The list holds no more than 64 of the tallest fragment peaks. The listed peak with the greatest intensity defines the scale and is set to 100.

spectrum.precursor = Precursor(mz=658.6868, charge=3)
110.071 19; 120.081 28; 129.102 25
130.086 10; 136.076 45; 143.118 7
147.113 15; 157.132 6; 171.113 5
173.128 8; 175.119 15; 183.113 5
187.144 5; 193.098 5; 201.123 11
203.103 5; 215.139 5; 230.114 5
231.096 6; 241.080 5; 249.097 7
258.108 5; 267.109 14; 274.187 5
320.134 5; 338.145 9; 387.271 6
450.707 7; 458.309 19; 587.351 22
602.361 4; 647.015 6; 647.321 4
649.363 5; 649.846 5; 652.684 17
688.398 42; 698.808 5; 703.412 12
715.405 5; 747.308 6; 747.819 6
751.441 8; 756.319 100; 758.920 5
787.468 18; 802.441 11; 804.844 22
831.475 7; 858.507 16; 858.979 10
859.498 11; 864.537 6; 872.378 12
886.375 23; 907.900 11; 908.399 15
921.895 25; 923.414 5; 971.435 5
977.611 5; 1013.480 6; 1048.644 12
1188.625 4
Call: QEISSLKDELQTALRDK
Confidence in the match: firm
Next best: n/a
Formula: C83H144N24O31
Theoretical neutral mass: 1973.0429 Da
Error: -2.2 ppm
Intensity explained: 18%
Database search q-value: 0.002
Neutral mass: 1973.039 Da
Order not fixed by the main ion series: Q1-E2, L6-K7, D8-L10, A13-D16
Fragment ions: 129.102 (y1-H2O) | 652.684 (p-H2O^3) | 147.113 (y1) | 703.412 (y6) | 802.441 (y14^2) | 130.086 (y1-NH3) | 858.979 (y15^2) | 831.475 (y7) | 1013.480 (b9-NH3) | 241.080 (b2-NH3) | 758.920 (y13^2) | 715.405 (y12^2) | 230.114 (a2) | 258.108 (b2) | 1188.625 (y10) | 602.361 (y5)

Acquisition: Species in the dataset: Homo sapiens and Mus musculus. Sample details: strain: C57BL/6; material: cerebellum; genotype: Sacs knockout; extract: whole tissue lysate (8 M urea); method: Orbitrap Exploris 480. Cleaved with trypsin. Ion dissociation was performed by HCD.